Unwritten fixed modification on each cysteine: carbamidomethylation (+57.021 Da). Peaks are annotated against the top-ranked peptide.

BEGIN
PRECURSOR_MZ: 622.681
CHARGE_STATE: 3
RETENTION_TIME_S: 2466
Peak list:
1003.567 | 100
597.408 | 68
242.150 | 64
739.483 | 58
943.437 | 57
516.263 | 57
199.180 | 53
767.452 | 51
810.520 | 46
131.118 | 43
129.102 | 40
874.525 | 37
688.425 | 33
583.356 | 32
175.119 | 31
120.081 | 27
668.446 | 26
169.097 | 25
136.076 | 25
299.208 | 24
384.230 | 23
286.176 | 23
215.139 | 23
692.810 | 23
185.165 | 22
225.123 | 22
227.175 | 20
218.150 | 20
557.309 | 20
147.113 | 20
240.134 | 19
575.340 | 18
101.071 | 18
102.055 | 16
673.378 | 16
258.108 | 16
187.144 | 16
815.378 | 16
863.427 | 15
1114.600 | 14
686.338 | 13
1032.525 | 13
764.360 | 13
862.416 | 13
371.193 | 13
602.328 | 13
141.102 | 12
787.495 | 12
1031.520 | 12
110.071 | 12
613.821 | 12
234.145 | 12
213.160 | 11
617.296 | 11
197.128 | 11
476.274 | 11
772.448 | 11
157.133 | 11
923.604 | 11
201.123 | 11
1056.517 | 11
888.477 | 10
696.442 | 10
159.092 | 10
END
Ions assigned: y1 +R 175.119, y5 597.408, y5^2+ 299.208, y6 +A 668.446, y7 +A 739.483, y8 +A 810.520, y9 +L 923.604, b6 686.338, b7 +E 815.378, b8 +Q 943.437, b9 +L 1056.517, internal-AAP 240.134, internal-EQL 371.193, imm Q 101.071, imm E 102.055
Proposed peptide: KAEIDEEQLAAAPVIIR
Estimated confidence: 99%
Modified residues: none
Formula: C82H140N22O27
Explained intensity: 27%
Bonds covered: 8 of 16
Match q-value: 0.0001
Neutral mass: 1865.021 Da

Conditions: Proteins were digested with trypsin. Peptides were fragmented with HCD and the spectra were recorded on Orbitrap Exploris 480.